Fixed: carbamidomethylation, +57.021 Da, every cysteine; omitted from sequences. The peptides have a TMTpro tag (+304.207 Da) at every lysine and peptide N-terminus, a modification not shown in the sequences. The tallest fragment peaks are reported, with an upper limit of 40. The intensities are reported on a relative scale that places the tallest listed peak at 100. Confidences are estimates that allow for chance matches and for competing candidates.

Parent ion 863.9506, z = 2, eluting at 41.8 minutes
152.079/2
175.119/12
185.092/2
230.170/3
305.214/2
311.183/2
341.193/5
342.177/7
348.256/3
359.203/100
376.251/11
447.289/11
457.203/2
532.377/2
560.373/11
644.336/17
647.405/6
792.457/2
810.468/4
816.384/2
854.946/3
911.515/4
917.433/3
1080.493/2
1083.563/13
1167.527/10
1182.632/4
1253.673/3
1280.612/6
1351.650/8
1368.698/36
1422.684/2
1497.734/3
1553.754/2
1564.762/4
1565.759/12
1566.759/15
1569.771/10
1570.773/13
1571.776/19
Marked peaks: {"175.119": "y1 +R", "359.203": "y3 +PS", "644.336": "y6 +VAD", "816.384": "y8 +GD", "917.433": "y9 +T", "1080.493": "y10 +Y", "1167.527": "y11 +S", "1280.612": "y12 +I", "1351.650": "y13 +A", "376.251": "b1 +A", "447.289": "b2 +A", "560.373": "b3 +I", "647.405": "b4 +S", "810.468": "b5 +Y", "911.515": "b6 +T", "1083.563": "b8 +GD", "1182.632": "b9 +V", "1253.673": "b10 +A", "1368.698": "b11 +D", "341.193": "y3-H2O", "342.177": "y3-NH3", "457.203": "y4-NH3", "792.457": "b5-H2O", "348.256": "a1", "532.377": "a3", "854.946": "prec-H2O^2+", "185.092": "internal PS", "305.214": "whole tag"}
What it could be:
1. AAISYTGDVADPSR | 99%
Modifications: only the fixed ones; Molecular formula: C68[13C]7H120N18[15N]2O26; Calculated mass: 1725.8858 Da; Error: +0.5 ppm; Share of listed intensity explained: 77%; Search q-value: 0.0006; Precursor neutral mass: 1725.887 Da; Peptide ends: one end was not made by the enzyme

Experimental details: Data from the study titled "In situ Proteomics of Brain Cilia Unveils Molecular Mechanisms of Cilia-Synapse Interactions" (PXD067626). The sample originates from Mus musculus. Sample conditions: extract: streptavidin-enriched biotinylated proteins; fraction: fraction 3. For digestion, trypsin was used. Fragmentation used: HCD.